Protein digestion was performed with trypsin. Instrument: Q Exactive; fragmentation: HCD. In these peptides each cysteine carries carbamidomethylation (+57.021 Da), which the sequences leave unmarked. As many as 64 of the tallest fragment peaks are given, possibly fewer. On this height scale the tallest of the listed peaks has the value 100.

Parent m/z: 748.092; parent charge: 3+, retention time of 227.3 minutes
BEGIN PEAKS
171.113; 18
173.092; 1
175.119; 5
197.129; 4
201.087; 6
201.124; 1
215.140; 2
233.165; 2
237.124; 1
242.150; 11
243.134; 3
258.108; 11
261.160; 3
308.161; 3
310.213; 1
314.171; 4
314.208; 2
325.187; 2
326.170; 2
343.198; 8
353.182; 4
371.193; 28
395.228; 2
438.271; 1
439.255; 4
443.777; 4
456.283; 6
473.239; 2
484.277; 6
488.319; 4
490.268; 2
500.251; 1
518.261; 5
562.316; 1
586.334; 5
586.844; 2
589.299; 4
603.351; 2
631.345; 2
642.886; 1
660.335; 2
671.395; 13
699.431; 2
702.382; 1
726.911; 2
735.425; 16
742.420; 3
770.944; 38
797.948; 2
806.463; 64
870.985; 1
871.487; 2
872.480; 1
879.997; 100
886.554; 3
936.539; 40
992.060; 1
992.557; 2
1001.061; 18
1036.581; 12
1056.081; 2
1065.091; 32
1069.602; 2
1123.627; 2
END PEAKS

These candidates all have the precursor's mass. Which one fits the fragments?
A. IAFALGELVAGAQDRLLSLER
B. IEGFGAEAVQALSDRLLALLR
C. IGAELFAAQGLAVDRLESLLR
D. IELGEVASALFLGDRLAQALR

Option: C; peptide: IGAELFAAQGLAVDRLESLLR. How many b and y ions match? 6 for A, 3 for B, 20 for C and 3 for D.

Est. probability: 99%
What each peak is:
- 880.00: y16²⁺
- 806.46: y15²⁺
- 936.54: y17²⁺
- 770.94: y14²⁺
- 1065.09: y20²⁺
- 371.19: b4
- 1001.06: y18²⁺
- 171.11: b2
- 735.43: y13²⁺
- 671.40: y12²⁺
- 1036.58: y19²⁺
- 242.15: b3
- 258.11: int(GAE)
- 343.20: a4
- 201.09: int(AE)
- 456.28: a5
- 484.28: b5
- 175.12: y1
- 314.17: int(AEL)
- 488.32: y4
- 443.78: y7²⁺
- 353.18: b4-H2O
- 886.55: y7
- 243.13: int(EL)
- 261.16: int(LF)
- 742.42: parent-NH3³⁺
- 726.91: y13-NH3²⁺
- 631.35: b6
- 1056.08: y20-H2O²⁺
- 992.56: y18-H2O²⁺ M+1
- 871.49: y16-NH3²⁺
- 215.14: int(EL-CO)
- 233.17: int(LF-CO)
- 797.95: y15-NH3²⁺
- 603.35: a6
- 314.21: int(SLL)
- 992.06: y18-H2O²⁺
- 702.38: b7
- 870.99: y16-H2O²⁺
- 173.09: int(AE-CO)
- 201.12: int(SL)
- 642.89: y11²⁺